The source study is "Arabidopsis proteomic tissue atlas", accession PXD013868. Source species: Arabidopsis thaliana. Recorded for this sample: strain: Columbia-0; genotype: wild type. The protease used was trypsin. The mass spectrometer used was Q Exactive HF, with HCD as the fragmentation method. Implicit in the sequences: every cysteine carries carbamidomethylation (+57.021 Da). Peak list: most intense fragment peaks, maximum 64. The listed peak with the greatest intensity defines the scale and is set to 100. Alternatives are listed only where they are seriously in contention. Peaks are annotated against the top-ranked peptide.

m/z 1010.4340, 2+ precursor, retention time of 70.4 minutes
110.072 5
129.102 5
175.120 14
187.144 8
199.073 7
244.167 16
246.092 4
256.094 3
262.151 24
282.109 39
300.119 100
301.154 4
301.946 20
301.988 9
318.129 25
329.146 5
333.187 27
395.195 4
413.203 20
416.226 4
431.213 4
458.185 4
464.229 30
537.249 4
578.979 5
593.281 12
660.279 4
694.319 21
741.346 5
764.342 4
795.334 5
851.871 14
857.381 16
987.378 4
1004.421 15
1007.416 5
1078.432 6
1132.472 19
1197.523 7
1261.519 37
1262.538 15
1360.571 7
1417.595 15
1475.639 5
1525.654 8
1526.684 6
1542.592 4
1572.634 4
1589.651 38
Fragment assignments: y1 175.12; b2-H2O 199.07; y2 262.15; b3-H2O 300.12; b3 318.13; internal N(deam)GGV 329.15; y3 333.19; b4-H2O 413.20; b4 431.21; y4 464.23; y5 593.28; b7 660.28; y6 694.32; b8-H2O 741.35; y14(2+) 795.33; y15(2+) 851.87; y7 857.38; y8-NH3 987.38; y8 1004.42; y9 1132.47; y10-CH4SO 1197.52; y10 1261.52; y11 1360.57; y12 1417.60; y14-CH4SO 1525.65; y14-NH3 1572.63; y14 1589.65
Peptide candidates: {"DTTLN(deam)GGVEQM(ox)YTEMASR": "95%"}
Modified residues: deamidation on N5 and oxidation on M11; Elemental formula: C81H130N22O34S2; Calculated monoisotopic mass: 2018.8561 Da; Intensity explained: 73%; Cleavages seen: 14 of 17; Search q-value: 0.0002; Observed mass: 2018.853 Da